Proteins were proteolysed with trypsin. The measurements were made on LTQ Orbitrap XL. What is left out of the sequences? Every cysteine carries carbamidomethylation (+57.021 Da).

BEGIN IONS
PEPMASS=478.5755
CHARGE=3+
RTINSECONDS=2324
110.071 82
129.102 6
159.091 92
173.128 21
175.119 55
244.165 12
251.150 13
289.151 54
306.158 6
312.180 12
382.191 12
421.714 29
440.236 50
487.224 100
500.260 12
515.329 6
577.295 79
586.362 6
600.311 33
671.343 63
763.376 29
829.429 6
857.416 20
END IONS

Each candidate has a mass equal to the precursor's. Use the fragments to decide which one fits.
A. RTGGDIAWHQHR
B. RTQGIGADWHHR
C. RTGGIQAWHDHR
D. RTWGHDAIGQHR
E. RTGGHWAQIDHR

Answer: A
Matched b and y ions stand at 11 for A, 2 for B, 2 for C, 3 for D and 2 for E.

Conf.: 0.99
Fragment matches:
- 487.22: b5
- 159.09: immonium W
- 110.07: immonium H
- 577.30: y4
- 671.34: b7
- 175.12: y1
- 289.15: y4²⁺
- 440.24: y3
- 600.31: b6
- 763.38: y5
- 857.42: b8
- 382.19: y5²⁺
- 312.18: y2
- 829.43: a8